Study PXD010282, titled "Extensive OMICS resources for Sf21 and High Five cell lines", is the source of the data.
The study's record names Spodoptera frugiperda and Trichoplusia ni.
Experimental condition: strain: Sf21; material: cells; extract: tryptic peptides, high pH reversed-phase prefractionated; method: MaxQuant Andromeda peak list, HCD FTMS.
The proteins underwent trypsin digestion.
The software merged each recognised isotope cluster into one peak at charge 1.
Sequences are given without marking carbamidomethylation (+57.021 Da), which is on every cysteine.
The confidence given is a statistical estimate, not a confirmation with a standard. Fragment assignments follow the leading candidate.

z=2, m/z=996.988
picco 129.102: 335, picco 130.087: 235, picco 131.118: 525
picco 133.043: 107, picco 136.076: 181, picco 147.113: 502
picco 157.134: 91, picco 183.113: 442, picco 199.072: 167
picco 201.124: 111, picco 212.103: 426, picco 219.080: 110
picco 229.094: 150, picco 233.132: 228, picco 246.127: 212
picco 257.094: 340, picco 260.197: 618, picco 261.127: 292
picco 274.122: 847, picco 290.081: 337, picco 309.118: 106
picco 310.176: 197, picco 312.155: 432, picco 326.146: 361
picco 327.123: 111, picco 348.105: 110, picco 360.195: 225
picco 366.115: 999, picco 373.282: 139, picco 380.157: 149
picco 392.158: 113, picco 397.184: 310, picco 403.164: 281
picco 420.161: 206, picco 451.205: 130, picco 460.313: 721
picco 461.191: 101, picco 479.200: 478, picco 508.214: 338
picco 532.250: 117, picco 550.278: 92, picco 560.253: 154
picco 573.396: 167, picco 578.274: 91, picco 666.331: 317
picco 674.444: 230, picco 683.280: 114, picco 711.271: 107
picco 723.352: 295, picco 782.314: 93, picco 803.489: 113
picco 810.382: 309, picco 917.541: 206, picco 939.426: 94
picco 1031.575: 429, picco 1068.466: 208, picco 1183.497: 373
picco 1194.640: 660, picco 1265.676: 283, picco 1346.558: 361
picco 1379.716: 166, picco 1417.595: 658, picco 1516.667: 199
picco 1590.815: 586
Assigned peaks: 129.10 -> y1-H2O, 130.09 -> y1-NH3, 133.04 -> imm(C(cam)), 136.08 -> imm(Y), 147.11 -> y1, 246.13 -> a2, 260.20 -> y2, 274.12 -> b2, 326.15 -> int(PNN), 373.28 -> y3, 392.16 -> int(YNN), 397.18 -> int(PNNA), 403.16 -> b3, 460.31 -> y4, 573.40 -> y5, 674.44 -> y6, 711.27 -> b6-NH3, 782.31 -> b7-NH3, 803.49 -> y7, 1031.58 -> y9, 1194.64 -> y10, 1265.68 -> y11, 1379.72 -> y12, 1590.82 -> y14
Call: LCEPNNAYNNETISILK 99%
Formula: C85H137N23O30S
Protein match: SFRICE_028013 (SFRICE_028013, A0A2H1WUC9)